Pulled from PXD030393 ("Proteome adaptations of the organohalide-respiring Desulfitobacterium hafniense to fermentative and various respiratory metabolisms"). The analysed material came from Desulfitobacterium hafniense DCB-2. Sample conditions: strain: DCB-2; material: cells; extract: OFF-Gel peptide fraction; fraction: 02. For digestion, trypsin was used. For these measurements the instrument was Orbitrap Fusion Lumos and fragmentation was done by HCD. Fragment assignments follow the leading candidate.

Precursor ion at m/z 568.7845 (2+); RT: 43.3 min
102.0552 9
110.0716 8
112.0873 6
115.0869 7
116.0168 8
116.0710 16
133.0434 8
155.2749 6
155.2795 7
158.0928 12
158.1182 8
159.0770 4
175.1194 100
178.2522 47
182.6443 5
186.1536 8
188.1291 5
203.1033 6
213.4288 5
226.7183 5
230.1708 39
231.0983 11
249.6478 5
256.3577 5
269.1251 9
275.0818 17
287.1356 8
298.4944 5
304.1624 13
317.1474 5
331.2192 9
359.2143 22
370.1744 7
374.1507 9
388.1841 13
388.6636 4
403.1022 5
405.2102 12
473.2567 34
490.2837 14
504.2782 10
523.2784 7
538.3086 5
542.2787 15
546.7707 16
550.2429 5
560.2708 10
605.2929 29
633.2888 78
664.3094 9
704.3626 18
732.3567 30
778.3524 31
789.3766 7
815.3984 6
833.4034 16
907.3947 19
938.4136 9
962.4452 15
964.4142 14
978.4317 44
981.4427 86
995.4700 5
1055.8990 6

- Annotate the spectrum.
  175.1194 [y1]; 633.2888 [b3]; 230.1708 [whole tag]; 473.2567 [b2]; 778.3524 [y6]; 732.3567 [b4]; 605.2929 [a3]; 359.2143 [b1]; 704.3626 [a4]; 275.0818 [internal-NC[Carbamidomethyl]]; 833.4034 [b5]; 962.4452 [b6]; 304.1624 [y2]; 388.1841 [y3-NH3]; 405.2102 [y3]; 158.0928 [y1-NH3]; 231.0983 [internal-TE]; 504.2782 [y4]; 560.2708 [precursor-NH3²⁺]; 331.2192 [a1]; 102.0552 [imm(E)]; 664.3094 [y5]; 374.1507 [internal-NC[Carbamidomethyl]V]; 287.1356 [y2-NH3]; 133.0434 [imm(C(cam))]; 112.0873 [imm(R-NH3)]; 203.1033 [internal-TE-CO]; 815.3984 [b5-H2O]

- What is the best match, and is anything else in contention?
  [TMT6plex]-ENC[Carbamidomethyl]VTER [0.99]

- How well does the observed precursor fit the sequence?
  The theoretical m/z is 568.7820, which gives an error of +4.4 ppm.

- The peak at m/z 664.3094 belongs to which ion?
  The identity of the m/z 664.3094 peak is y5: the last 5 residues (CVTER), charge 1+.